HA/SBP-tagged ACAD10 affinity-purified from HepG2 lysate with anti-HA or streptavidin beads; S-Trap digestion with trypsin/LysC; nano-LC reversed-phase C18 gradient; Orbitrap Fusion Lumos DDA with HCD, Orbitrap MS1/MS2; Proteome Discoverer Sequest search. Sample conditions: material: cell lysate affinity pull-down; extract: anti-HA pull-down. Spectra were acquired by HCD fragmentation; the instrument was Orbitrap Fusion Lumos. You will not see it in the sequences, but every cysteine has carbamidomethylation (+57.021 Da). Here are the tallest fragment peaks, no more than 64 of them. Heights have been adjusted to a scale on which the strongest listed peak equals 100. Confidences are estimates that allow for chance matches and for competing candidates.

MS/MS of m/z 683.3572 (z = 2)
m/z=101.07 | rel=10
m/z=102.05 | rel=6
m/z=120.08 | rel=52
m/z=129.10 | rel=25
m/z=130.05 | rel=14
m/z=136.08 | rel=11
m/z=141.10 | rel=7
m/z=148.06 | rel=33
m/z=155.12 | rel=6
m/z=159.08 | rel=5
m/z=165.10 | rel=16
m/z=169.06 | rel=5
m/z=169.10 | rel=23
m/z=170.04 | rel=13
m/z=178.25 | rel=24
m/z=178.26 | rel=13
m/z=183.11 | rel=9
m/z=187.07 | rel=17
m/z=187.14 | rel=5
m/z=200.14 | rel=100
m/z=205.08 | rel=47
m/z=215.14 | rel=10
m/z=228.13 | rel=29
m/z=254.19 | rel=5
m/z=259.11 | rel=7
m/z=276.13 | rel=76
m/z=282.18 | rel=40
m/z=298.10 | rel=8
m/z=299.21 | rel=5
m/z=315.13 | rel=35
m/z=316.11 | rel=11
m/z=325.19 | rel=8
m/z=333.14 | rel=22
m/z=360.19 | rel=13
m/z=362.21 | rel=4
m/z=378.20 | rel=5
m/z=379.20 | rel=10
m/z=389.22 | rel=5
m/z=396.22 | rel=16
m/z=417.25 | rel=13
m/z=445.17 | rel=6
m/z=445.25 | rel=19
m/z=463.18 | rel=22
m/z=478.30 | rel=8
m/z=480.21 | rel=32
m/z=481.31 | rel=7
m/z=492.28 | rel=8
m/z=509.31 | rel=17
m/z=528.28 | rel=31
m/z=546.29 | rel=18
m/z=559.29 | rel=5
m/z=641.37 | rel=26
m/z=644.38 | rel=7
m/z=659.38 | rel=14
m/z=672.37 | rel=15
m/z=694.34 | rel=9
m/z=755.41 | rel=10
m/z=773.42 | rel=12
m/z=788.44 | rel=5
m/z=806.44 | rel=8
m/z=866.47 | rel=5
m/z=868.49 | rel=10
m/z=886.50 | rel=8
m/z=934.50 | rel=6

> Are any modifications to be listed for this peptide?
No, none to report.

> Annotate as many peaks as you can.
[(148.06, "y1 +E"), (205.08, "y2 +G"), (333.14, "y3 +Q"), (480.21, "y4 +F"), (694.34, "y6 +TI"), (228.13, "b2 +NL"), (325.19, "b3 +P"), (396.22, "b4 +A"), (509.31, "b5 +L"), (672.37, "b6 +Y"), (773.42, "b7 +T"), (886.50, "b8 +I"), (130.05, "y1-H2O"), (187.07, "y2-H2O"), (315.13, "y3-H2O"), (316.11, "y3-NH3"), (463.18, "y4-NH3"), (379.20, "b4-NH3"), (492.28, "b5-NH3"), (755.41, "b7-H2O"), (868.49, "b8-H2O"), (200.14, "a2"), (481.31, "a5"), (644.38, "a6"), (141.10, "int(PA-CO)"), (169.10, "int(PA)"), (187.14, "int(TI-CO)"), (215.14, "int(TI)"), (276.13, "int(FQ)"), (282.18, "int(LPA)"), (360.19, "int(LYT-H2O)"), (362.21, "int(TIF)"), (378.20, "int(LYT)"), (389.22, "int(IFQ)"), (445.25, "int(PALY)"), (546.29, "int(PALYT)"), (659.38, "int(PALYTI)"), (101.07, "Q immonium"), (102.05, "E immonium"), (120.08, "F immonium"), (136.08, "Y immonium")]

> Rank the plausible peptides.
NLPALYTIFQGE
Match probability: 0.99
Other candidates: nothing close

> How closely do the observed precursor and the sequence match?
We calculate m/z 683.3561, so the error is +1.6 ppm.

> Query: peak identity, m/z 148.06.
At m/z 148.06: y1, corresponding to the last residue (E), charge 1+.

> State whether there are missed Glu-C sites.
No.